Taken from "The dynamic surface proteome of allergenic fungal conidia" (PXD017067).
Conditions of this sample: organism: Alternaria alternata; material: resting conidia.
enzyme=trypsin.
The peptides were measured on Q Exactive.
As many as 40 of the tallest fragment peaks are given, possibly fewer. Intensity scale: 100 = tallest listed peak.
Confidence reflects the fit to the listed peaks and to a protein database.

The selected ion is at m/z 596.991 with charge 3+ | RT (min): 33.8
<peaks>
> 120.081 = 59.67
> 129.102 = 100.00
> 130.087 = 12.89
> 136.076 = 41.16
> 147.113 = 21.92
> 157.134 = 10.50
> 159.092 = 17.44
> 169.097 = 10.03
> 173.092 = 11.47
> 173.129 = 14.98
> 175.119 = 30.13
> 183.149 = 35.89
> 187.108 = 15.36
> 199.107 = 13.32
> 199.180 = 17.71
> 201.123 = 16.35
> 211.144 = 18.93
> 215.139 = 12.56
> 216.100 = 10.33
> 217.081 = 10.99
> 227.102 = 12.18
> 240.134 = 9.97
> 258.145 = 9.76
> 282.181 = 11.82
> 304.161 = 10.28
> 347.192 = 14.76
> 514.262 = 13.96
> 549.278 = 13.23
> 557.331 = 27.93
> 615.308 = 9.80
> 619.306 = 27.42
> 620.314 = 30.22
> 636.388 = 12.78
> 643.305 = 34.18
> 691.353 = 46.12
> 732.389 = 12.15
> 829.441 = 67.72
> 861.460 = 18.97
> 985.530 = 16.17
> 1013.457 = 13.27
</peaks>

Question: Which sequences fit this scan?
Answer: HVSPAGAAIGVPLSEVER
Estimated probability: 0.99

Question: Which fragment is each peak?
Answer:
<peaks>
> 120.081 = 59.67 [none]
> 129.102 = 100.00 [none]
> 130.087 = 12.89 [none]
> 136.076 = 41.16 [none]
> 147.113 = 21.92 [none]
> 157.134 = 10.50 [none]
> 159.092 = 17.44 [none]
> 169.097 = 10.03 [none]
> 173.092 = 11.47 [none]
> 173.129 = 14.98 [none]
> 175.119 = 30.13 [y1+]
> 183.149 = 35.89 [none]
> 187.108 = 15.36 [none]
> 199.107 = 13.32 [none]
> 199.180 = 17.71 [none]
> 201.123 = 16.35 [none]
> 211.144 = 18.93 [none]
> 215.139 = 12.56 [none]
> 216.100 = 10.33 [none]
> 217.081 = 10.99 [none]
> 227.102 = 12.18 [none]
> 240.134 = 9.97 [none]
> 258.145 = 9.76 [none]
> 282.181 = 11.82 [none]
> 304.161 = 10.28 [y2+]
> 347.192 = 14.76 [none]
> 514.262 = 13.96 [y4-H2O+]
> 549.278 = 13.23 [b6+]
> 557.331 = 27.93 [none]
> 615.308 = 9.80 [none]
> 619.306 = 27.42 [y5+]
> 620.314 = 30.22 [b7+]
> 636.388 = 12.78 [none]
> 643.305 = 34.18 [none]
> 691.353 = 46.12 [b8+]
> 732.389 = 12.15 [y6+]
> 829.441 = 67.72 [y7+]
> 861.460 = 18.97 [b10+]
> 985.530 = 16.17 [y9+]
> 1013.457 = 13.27 [none]
</peaks>

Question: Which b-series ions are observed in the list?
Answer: b6, b7, b8 and b10.

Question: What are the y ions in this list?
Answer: y1, y2, y5, y6, y7 and y9.